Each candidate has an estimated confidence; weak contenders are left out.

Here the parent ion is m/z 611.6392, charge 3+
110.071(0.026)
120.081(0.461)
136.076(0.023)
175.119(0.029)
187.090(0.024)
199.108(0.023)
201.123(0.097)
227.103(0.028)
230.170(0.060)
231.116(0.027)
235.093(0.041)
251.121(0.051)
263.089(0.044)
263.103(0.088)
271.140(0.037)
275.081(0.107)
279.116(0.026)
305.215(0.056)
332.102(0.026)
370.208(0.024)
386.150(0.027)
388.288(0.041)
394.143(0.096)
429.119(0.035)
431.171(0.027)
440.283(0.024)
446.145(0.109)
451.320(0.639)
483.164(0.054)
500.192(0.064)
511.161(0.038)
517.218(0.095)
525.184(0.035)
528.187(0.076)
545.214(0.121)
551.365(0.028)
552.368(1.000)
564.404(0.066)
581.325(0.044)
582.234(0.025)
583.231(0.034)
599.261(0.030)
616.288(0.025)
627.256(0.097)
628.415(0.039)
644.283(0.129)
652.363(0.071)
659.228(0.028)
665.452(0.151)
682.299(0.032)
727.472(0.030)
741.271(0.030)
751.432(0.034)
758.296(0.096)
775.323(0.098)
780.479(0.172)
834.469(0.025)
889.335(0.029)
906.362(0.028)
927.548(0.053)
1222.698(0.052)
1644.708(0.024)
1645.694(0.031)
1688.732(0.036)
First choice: NC(+57.02)NGVVMMFDITK(+304.21)
ID confidence: 0.99
Molecular formula: C72[13C]7H130N18[15N]2O23S3 | Calculated mass: 1831.8955 Da | Precursor mass error: +0.1 ppm | Bonds covered: 10 of 12 | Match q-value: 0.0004 | Taxon: Rattus norvegicus | Neutral mass: 1831.896 Da
Fragment ions: 552.368 y2+, 451.320 y1+, 120.081 immonium F, 780.479 y4+, 665.452 y3+, 644.283 b6+, 545.214 b5+, 446.145 b4+, 275.081 b2+, 775.323 b7+, 627.256 b6-NH3+, 394.143 MFD internal, 758.296 b7-NH3+, 517.218 a5+, 263.103 FD internal, 528.187 b5-NH3+, 305.215 cleaved tag, 927.548 y5+, 251.121 MF-CO internal, 263.089 MM internal, 235.093 MM-CO internal, 271.140 NGV internal, 525.184 MMFD internal, 429.119 b4-NH3+, 889.335 b8-NH3+, 906.362 b8+, 231.116 VM internal, 431.171 C(+57.02)NGV internal, 332.102 C(+57.02)NG internal, 279.116 MF internal, 616.288 a6+, 370.208 NGVV internal

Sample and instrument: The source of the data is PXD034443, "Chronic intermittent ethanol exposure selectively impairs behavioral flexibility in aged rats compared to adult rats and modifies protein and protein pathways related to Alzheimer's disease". The sample was taken from Rattus norvegicus. The sample: material: hippocampus; time: young adult (8 weeks old at start); tmt mix: ethanol gavage and water gavage rats; fraction: 4. Digestion was done with trypsin. Note that the instrument was Q Exactive HF.